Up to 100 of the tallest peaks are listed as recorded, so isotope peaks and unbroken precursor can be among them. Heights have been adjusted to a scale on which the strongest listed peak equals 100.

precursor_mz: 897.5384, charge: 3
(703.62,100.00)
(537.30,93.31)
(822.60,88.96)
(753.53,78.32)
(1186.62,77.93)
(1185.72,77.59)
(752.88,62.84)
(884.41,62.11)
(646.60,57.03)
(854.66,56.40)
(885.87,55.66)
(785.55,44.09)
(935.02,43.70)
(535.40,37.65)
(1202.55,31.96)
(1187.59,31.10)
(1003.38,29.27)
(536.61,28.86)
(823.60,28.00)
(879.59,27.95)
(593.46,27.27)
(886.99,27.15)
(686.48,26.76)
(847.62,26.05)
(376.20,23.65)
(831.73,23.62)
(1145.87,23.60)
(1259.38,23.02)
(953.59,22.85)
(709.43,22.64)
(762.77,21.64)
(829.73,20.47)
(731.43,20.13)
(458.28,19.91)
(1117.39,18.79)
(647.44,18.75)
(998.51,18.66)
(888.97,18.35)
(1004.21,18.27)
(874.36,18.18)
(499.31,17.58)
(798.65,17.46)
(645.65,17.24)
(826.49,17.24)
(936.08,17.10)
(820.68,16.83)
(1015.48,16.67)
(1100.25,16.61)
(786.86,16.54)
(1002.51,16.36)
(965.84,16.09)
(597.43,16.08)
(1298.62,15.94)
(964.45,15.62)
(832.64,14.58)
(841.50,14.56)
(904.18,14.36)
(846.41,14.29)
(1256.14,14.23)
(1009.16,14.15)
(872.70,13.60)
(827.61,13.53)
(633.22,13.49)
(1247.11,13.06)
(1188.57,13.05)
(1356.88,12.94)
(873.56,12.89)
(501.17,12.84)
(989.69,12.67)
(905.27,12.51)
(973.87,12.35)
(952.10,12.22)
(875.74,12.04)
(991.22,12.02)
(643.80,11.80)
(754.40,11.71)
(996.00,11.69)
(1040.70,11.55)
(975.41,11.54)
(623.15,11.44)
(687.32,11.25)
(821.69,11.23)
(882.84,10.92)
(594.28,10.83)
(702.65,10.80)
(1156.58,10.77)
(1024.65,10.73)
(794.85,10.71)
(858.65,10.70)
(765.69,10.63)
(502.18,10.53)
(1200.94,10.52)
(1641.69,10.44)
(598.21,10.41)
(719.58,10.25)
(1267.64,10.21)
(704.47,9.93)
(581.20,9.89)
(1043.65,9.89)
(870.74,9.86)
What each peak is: 458.28 is y4+ | 686.48 is y6+ | 687.32 is y6+ isotope | 702.65 is b12-H2O++ | 709.43 is b5+ | 752.88 is b13-H2O++ | 785.55 is y7+ | 822.60 is b6+ or y16++ | 854.66 is b15++ | 884.41 is y8+ | 904.18 is b16++ | 935.02 is y18++ | 953.59 is b17++ | 1003.38 is b18++ | 1117.39 is b20++ | 1145.87 is b21++ | 1202.55 is b22++ | 1356.88 is y13+
Best candidate: (+229.16)-APVIVIPQSSISTNAVVVDLGLIR - 90%
Modified residues: a TMT 6/10/11-plex tag on the N-terminus; Molecular formula: C119[13C]4H213N30[15N]O35; Intensity explained: 26%; Cleavages seen: 10 of 23; Protein match: Intermembrane lipid transfer protein VPS13C (VPS13C, Q709C8); Organism: Homo sapiens

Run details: Taxon: Homo sapiens. Proteolysis was carried out with trypsin. The peptide ions were fragmented by CID; the mass spectrometer was Orbitrap Fusion. The fragment scans are low resolution (about ±0.5 m/z).